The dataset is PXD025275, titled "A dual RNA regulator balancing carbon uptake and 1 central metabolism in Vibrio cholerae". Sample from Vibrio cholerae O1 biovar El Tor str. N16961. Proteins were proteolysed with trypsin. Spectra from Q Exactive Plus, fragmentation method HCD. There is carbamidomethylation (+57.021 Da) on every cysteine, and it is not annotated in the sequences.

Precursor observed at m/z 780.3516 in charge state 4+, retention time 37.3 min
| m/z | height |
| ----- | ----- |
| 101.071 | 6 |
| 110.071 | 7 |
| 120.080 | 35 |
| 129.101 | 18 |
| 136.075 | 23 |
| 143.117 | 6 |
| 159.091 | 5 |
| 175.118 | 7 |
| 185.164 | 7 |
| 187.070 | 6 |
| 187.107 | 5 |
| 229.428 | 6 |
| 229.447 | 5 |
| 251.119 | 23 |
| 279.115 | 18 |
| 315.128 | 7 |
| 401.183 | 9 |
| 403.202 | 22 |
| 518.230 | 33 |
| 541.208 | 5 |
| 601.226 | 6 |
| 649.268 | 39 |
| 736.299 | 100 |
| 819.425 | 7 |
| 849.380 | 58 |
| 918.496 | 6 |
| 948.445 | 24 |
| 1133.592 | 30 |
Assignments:
175.118: y1 +R
403.202: y3 +NN
518.230: y4 +D
649.268: y5 +M
736.299: y6 +S
849.380: y7 +L
948.445: y8 +V
279.115: b2 +MF
541.208: b4 +FD
251.119: a2
187.070: int DA
187.107: int VS
101.071: Q immonium
110.071: H immonium
120.080: F immonium
Putative IDs:
1. MFFDAELSQM(+15.99)QTHVSDTSVVLSMDNNR, 0.90
Mods: oxidation on M10 | Theoretical neutral mass: 3117.3842 Da | Precursor error: -2.2 ppm | Intensity explained: 74% | Bond coverage: 9 of 26 | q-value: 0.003 | Order taken from the database: M1-F2, F3-D4, A5-V19